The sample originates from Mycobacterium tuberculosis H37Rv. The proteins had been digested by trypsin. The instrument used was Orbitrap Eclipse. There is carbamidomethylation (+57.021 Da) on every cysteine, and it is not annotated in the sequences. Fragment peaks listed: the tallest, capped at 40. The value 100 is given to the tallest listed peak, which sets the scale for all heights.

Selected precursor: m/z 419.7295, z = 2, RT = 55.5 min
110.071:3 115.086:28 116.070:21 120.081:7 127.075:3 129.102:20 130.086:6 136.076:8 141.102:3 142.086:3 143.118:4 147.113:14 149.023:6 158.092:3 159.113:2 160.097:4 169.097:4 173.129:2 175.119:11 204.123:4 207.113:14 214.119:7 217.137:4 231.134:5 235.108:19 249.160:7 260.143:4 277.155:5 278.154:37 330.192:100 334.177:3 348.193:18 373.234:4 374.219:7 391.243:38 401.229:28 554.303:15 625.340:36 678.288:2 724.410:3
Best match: GGVAYIMK, very strong
Monoisotopic mass: 837.4419 Da
Intensity explained: 41%
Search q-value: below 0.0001
Protein's organism: Mycobacterium tuberculosis
Observed mass: 837.444 Da
Order taken from the database: none
Labelled peaks:
| m/z | ion |
|---|---|
| 129.102 | y1-18 |
| 130.086 | y1-17 |
| 136.076 | imm(Y) |
| 147.113 | y1 |
| 214.119 | b3 |
| 260.143 | y2-18 |
| 278.154 | y2 |
| 334.177 | VAY internal |
| 348.193 | AYI internal |
| 391.243 | y3 |
| 554.303 | y4 |
| 625.340 | y5 |
| 724.410 | y6 |